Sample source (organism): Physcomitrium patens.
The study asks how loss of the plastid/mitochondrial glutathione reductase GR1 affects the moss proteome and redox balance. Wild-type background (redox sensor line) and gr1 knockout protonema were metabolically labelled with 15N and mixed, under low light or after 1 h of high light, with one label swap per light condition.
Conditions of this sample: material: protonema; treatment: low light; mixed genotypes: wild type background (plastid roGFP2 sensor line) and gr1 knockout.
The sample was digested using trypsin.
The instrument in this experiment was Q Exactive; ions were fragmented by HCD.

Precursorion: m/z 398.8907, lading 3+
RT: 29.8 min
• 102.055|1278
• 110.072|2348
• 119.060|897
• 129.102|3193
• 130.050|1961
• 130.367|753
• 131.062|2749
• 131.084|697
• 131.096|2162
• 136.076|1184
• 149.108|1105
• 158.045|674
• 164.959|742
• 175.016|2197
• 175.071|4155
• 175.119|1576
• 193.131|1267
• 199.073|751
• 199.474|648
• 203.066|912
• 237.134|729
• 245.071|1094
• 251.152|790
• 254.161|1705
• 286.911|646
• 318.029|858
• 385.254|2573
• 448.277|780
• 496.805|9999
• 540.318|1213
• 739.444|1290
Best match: DSPRPEKPLR (0.99)
Chemical formula: C51H87N17O16 | Calculated monoisotopic mass: 1193.6517 Da | Precursor error: -1.2 ppm | Cleavages seen: 6 of 9 | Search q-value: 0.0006 | Species: Physcomitrium patens | Observed mass: 1193.650 Da | Residues whose order the peaks leave open: P5-K7, P8-L9
Peak labels:
ion	m/z
y1	175.119
y3	385.254
y3²⁺	193.131
y6	739.444
y7²⁺	448.277
y8²⁺	496.805
y9²⁺	540.318
b2	203.066
a2	175.071
internal PR	254.161
immonium E	102.055